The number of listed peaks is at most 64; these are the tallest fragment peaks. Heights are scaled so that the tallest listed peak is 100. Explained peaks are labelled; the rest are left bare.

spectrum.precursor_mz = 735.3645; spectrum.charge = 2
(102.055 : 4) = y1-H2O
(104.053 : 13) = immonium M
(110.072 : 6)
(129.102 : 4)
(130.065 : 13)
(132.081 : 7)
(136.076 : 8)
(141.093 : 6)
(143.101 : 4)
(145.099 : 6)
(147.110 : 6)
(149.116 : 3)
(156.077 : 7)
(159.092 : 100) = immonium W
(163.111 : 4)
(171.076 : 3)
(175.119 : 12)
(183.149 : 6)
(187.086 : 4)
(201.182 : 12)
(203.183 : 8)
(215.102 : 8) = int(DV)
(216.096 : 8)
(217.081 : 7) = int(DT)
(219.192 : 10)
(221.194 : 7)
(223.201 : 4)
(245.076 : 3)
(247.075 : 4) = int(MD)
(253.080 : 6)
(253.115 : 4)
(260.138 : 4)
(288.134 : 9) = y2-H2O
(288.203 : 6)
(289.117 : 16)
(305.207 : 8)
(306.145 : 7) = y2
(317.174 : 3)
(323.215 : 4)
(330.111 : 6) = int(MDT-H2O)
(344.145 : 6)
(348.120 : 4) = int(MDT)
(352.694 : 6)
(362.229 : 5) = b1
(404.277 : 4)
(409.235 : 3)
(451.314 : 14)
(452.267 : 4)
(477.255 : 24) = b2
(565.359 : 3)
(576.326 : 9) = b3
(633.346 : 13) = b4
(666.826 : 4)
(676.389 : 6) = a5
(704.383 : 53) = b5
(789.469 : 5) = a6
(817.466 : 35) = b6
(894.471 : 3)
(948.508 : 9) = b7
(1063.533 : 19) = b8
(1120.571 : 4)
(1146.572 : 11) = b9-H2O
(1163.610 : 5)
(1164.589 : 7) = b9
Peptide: [+304.2054]-GDVGAIMDTWT
Certainty: 0.99
Modifications: an iTRAQ 8-plex tag on the N-terminus
Calculated mass: 1468.7175 Da
Mass error: -2.1 ppm
Intensity explained: 58%
Backbone bonds with an ion: 9 of 10
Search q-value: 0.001
From protein: Glutamyl aminopeptidase (C7M84_015081, A0A423SRS7)
Residues: 88-98
Species: Penaeus vannamei
Neutral mass: 1468.714 Da
Cleavage: one end was not made by the enzyme

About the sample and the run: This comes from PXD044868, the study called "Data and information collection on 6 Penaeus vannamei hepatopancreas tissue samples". Source organism: Penaeus vannamei. For digestion, trypsin was used. Run on Q Exactive HF.